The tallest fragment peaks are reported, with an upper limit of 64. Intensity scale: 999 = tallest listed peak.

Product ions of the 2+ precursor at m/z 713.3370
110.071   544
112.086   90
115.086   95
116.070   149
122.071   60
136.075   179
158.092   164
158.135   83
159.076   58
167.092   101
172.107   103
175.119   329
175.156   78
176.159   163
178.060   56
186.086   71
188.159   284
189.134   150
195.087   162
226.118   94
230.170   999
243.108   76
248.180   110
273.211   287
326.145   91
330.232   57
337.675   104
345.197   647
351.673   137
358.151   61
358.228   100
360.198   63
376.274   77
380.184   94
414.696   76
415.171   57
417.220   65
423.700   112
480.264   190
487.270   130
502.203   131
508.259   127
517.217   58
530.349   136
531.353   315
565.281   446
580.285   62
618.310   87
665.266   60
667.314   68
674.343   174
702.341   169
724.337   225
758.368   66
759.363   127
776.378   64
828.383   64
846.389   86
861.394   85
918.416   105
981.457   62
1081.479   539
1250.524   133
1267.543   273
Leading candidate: (+229.16)-DYGHGSYGGQR
Confidence in the match: 99%
Next best: n/a
PTMs: a TMT 6/10/11-plex tag on the N-terminus
Molecular formula: C58[13C]4H89N18[15N]O20
Theoretical neutral mass: 1424.6636 Da
Share of listed intensity explained: 62%
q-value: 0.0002
Measured neutral mass: 1424.659 Da
Peaks accounted for:
110.071   544 "imm H"
112.086   90 "imm R-NH3"
115.086   95 "?"
116.070   149 "?"
122.071   60 "?"
136.075   179 "imm Y"
158.092   164 "y1-NH3"
158.135   83 "?"
159.076   58 "?"
167.092   101 "int(GH-CO)"
172.107   103 "?"
175.119   329 "y1"
175.156   78 "?"
176.159   163 "?"
178.060   56 "?"
186.086   71 "int(GQ)"
188.159   284 "?"
189.134   150 "?"
195.087   162 "int(GH)"
226.118   94 "?"
230.170   999 "whole tag"
243.108   76 "int(GGQ)"
248.180   110 "?"
273.211   287 "?"
326.145   91 "?"
330.232   57 "?"
337.675   104 "?"
345.197   647 "b1"
351.673   137 "?"
358.151   61 "int(YGH)"
358.228   100 "?"
360.198   63 "y3"
376.274   77 "?"
380.184   94 "b5^2"
414.696   76 "b6-H2O^2"
415.171   57 "int(YGHG)"
417.220   65 "y4"
423.700   112 "b6^2"
480.264   190 "a2"
487.270   130 "?"
502.203   131 "?"
508.259   127 "b2"
517.217   58 "?"
530.349   136 "?"
531.353   315 "?"
565.281   446 "b3"
580.285   62 "y5"
618.310   87 "?"
665.266   60 "?"
667.314   68 "y6"
674.343   174 "a4"
702.341   169 "b4"
724.337   225 "y7"
758.368   66 "?"
759.363   127 "b5"
776.378   64 "?"
828.383   64 "b6-H2O"
846.389   86 "b6"
861.394   85 "y8"
918.416   105 "y9"
981.457   62 "?"
1081.479   539 "y10"
1250.524   133 "?"
1267.543   273 "?"

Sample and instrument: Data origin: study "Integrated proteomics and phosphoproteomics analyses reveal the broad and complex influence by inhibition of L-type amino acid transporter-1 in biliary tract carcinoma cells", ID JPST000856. Species sampled: Homo sapiens. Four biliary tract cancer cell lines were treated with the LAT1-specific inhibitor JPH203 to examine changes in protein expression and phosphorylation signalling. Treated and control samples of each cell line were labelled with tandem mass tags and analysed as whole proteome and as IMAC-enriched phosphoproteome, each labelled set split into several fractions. Sample details: strain: KKU-100; material: biliary tract cancer cells; extract: whole proteome. enzyme=trypsin. Mass spectrometer: Q Exactive.